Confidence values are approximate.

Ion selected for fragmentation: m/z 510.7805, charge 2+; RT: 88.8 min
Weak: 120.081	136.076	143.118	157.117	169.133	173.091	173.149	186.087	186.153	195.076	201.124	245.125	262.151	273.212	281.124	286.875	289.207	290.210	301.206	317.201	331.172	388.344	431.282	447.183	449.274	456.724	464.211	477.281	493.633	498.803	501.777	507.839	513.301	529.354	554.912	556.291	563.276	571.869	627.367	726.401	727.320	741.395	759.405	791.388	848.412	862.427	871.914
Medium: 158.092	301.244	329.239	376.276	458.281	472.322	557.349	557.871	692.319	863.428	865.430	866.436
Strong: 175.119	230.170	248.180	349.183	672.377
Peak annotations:
175.119 → y1 +R
262.151 → y2 +S
349.183 → y3 +S
464.211 → y4 +D
563.276 → y5 +V
692.319 → y6 +E
329.239 → b1 +[TMT6plex]-V
458.281 → b2 +E
557.349 → b3 +V
672.377 → b4 +D
759.405 → b5 +S
158.092 → y1-NH3
245.125 → y2-NH3
331.172 → y3-H2O
447.183 → y4-NH3
741.395 → b5-H2O
301.244 → a1
529.354 → a3
501.777 → prec-H2O 2+
230.170 → whole tag
Sequences that fit: {"[TMT6plex]-VEVDSSR": "99%"}
Calculated monoisotopic mass: 1019.5450 Da | Precursor error: +1.4 ppm | Cleavages seen: 6 of 6 | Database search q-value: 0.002 | Neutral mass: 1019.546 Da | Order not shown by the fragments: none

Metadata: Sampled organism(s): Homo sapiens. Sample conditions: material: lung tissue; clinical group: never-smoker lung adenocarcinoma without EGFR or ALK alteration; extract: tryptic peptides, high-pH reversed-phase fraction, global proteome; fraction: 18. Digestion protease: trypsin. The peptide ions were fragmented by HCD; the mass spectrometer was Q Exactive.